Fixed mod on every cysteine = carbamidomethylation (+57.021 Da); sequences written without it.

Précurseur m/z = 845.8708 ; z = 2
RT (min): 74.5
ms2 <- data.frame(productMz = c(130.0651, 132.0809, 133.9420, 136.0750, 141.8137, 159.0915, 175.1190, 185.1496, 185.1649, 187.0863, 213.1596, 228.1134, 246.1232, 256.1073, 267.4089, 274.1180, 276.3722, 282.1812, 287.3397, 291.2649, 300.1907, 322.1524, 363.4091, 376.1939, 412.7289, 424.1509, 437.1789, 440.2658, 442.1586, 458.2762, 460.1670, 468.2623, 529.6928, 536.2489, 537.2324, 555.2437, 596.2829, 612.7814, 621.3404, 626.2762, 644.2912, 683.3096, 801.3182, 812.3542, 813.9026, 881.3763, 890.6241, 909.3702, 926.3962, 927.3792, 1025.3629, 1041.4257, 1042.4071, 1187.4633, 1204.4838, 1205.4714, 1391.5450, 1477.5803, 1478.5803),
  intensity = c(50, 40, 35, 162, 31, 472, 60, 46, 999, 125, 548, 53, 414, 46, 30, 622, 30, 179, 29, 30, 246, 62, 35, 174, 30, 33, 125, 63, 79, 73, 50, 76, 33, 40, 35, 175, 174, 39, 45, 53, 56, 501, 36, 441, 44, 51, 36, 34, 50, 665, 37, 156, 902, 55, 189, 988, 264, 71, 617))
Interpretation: VISWYDN[Deamidated]ESGYSNR
P(correct): 98%
Could also be: none found
Modified residues: deamidation on N7 | Monoisotopic mass: 1689.7271 Da | Precursor mass error: -0.0 ppm | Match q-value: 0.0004 | Protein: Glyceraldehyde-3-phosphate dehydrogenase 1 (gapA, P09124) | Protein positions: 309-322 | Order not fixed by the main ion series: V1-I2, G10-Y11, S12-N13
Explained peaks: immonium Y = 136.08, immonium W = 159.09, y1 = 175.12, a2 = 185.16, b2 = 213.16, int(SW-CO) = 246.12, int(SW-H2O) = 256.11, int(SW) = 274.12, b3-H2O = 282.18, b3 = 300.19, y3 = 376.19, int(SWY) = 437.18, b4-H2O = 468.26, y5 = 596.28, y6 = 683.31, y7 = 812.35, y8-H2O = 909.37, y8 = 927.38, y9 = 1042.41, y10-H2O = 1187.46, y10 = 1205.47, y11 = 1391.55, y12 = 1478.58

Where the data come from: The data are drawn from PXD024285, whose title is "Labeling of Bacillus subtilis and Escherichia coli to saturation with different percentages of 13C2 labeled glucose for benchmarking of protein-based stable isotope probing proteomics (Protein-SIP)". Organisms in this study: Escherichia coli and Bacillus subtilis subsp. subtilis 6051-HGW. The sample: strain: ATCC 6051; material: cells; medium: Bacillus minimal medium with glucose; treatment: glucose-2-13C labeling; dose: 0% 13C2 glucose (natural abundance). Digestion protease: trypsin. Fragmentation was carried out by HCD, with Q Exactive Plus as the instrument.